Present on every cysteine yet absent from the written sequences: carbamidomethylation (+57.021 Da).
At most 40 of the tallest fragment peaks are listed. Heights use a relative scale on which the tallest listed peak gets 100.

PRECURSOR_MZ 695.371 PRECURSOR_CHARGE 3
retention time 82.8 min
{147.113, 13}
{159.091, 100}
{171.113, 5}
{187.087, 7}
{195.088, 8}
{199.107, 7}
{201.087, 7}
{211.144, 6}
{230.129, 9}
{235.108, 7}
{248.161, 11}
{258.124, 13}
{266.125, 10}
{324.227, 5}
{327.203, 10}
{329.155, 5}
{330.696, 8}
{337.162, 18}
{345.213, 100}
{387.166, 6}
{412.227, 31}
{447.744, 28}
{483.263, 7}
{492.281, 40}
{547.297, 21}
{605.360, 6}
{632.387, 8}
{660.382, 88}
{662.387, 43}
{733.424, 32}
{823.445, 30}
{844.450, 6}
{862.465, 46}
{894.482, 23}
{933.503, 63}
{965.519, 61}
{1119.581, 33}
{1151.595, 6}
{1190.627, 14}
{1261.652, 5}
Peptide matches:
1. GHAAPILYAAWAEAGLFPTK 99%
Modifications: none; Chemical formula: C100H146N24O25; Matched intensity: 99%; Bonds covered: 17 of 19; Measured neutral mass: 2083.091 Da
Ions assigned:
  159.091 imm W
  345.213 y3
  660.382 b7
  933.503 y9
  965.519 b10
  862.465 y8
  662.387 y6
  492.281 y4
  1119.581 y10
  733.424 y7
  412.227 b8²⁺
  823.445 b8
  447.744 b9²⁺
  894.482 b9
  547.297 b6
  337.162 b4
  1190.627 y11
  147.113 y1
  258.124 internal-AW
  248.161 y2
  266.125 b3
  327.203 y3-H2O
  230.129 internal-AW-CO
  330.696 b7²⁺
  632.387 a7
  195.088 b2
  235.108 internal-YA
  199.107 internal-PT
  483.263 b10²⁺
  201.087 internal-AE
  211.144 internal-PI
  387.166 internal-WAE
  844.450 y8-H2O
  1151.595 b11
  605.360 y5
  324.227 internal-PIL
  1261.652 y12
  171.113 internal-GL

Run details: Sample organism: Nasonia vitripennis. Proteins were digested with trypsin. Measured on Q Exactive HF.